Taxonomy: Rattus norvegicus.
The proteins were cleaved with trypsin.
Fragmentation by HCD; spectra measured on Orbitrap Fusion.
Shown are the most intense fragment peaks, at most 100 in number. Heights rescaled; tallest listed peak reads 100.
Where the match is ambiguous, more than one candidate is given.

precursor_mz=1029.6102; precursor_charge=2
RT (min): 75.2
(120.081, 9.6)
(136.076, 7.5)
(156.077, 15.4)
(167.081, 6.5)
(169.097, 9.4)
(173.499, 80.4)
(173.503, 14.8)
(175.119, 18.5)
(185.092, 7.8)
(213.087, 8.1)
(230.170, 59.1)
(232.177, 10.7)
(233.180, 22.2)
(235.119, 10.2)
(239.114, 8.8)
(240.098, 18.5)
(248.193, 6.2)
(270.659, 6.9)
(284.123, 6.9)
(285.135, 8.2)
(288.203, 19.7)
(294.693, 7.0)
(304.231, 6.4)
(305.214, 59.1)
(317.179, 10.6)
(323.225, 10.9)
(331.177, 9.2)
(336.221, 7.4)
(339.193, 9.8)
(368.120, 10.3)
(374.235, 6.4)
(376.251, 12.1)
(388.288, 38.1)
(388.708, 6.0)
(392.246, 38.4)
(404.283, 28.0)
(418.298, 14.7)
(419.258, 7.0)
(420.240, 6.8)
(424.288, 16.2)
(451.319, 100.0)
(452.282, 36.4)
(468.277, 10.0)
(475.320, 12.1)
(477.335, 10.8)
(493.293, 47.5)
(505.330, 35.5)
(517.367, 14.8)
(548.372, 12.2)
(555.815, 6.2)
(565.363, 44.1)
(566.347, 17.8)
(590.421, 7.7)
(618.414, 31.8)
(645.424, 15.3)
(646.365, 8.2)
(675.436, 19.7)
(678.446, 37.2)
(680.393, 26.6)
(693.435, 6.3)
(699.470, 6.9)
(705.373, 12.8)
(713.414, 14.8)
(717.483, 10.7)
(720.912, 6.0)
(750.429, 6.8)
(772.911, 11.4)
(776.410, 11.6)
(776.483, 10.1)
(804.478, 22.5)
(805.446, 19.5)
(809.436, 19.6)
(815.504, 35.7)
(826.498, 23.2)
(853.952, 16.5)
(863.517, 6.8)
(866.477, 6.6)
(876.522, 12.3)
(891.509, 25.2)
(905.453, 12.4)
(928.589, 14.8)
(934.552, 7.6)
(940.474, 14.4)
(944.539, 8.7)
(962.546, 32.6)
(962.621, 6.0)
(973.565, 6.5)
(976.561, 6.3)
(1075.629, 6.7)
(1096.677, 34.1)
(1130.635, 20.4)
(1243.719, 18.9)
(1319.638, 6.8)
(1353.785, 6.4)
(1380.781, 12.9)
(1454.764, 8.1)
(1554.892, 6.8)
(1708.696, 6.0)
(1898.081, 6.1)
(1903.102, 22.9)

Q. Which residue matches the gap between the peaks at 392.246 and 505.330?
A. The residue mass of leucine or isoleucine (L/I) is 113.084, which matches the gap of 113.084.

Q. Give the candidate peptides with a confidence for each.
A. (tmtpro)-SLLGESAPALHLNK(tmtpro)
ID confidence: 0.99
Other contenders: nothing close

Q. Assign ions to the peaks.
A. {"305.214": "intact tag", "392.246": "b1", "451.319": "y1", "477.335": "a2", "505.330": "b2", "565.363": "y2", "590.421": "a3", "618.414": "b3", "646.365": "internal PALHLN", "675.436": "b4", "678.446": "y3", "720.912": "y11^2", "776.483": "a5", "804.478": "b5", "815.504": "y4", "863.517": "a6", "891.509": "b6", "928.589": "y5", "934.552": "a7", "944.539": "b7-18", "962.546": "b7", "1096.677": "y7", "1130.635": "b9", "1243.719": "b10", "1380.781": "b11"}

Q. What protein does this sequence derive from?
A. Arf-GAP domain and FG repeat-containing protein 1 (Agfg1, Q4KLH5), residues 162 to 175 (not unique: other genes encoding it, 1).

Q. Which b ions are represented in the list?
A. b1, b2, b3, b4, b5, b6, b7, b9, b10 and b11.

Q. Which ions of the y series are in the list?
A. y1, y2, y3, y4, y5, y7 and y11.

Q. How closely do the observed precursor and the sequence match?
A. -3.5 ppm, based on a calculated m/z of 1029.6138.